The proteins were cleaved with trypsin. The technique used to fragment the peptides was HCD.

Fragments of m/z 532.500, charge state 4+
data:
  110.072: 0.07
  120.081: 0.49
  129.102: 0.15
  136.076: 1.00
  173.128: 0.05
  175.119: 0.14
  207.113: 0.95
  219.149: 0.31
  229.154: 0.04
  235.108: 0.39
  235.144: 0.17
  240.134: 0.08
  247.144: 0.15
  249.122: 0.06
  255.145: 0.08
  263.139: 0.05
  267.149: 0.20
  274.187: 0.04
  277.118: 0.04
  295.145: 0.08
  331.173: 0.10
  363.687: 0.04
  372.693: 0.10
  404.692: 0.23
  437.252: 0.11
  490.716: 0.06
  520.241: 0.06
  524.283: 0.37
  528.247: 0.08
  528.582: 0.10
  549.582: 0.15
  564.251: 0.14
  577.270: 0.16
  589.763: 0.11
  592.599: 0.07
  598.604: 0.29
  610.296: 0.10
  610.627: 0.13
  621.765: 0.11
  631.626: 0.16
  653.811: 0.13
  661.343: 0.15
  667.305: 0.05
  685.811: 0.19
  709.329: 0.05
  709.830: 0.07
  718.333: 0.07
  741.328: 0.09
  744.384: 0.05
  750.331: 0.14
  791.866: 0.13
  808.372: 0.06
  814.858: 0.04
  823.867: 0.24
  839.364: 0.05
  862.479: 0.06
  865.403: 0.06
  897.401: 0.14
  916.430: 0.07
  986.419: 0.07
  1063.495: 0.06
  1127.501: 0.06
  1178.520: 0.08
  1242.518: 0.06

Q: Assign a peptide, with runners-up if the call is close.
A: AYVFFEKDFGDM[Oxidation]HSYVR
Est. probability: 0.90

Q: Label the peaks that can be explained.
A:
imm(H)	110.072
imm(F)	120.081
imm(Y)	136.076
y1	175.119
a2	207.113
int VF-CO	219.149
b2	235.108
int YV-CO	235.144
int VF	247.144
int FE-CO	249.122
int YV	263.139
int FF-CO	267.149
y2	274.187
int FE	277.118
int FF	295.145
y5 2+	331.173
y6-CH4SO 2+	372.693
y6 2+	404.692
y3	437.252
y8 2+	490.716
int FEKD	520.241
y4	524.283
y13 3+	549.582
y9 2+	564.251
y10-CH4SO 2+	589.763
y14 3+	598.604
y10 2+	621.765
y15 3+	631.626
y11-CH4SO 2+	653.811
y5	661.343
y11 2+	685.811
y12-CH4SO 2+	718.333
y12-H2O 2+	741.328
y12 2+	750.331
y13-CH4SO 2+	791.866
y6	808.372
y13-H2O 2+	814.858
y13 2+	823.867
y14-CH4SO 2+	865.403
y14 2+	897.401
y8-CH4SO	916.430
y9-CH4SO	1063.495
y9	1127.501
y10-CH4SO	1178.520
y10	1242.518

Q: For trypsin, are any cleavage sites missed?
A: 1 (after K7).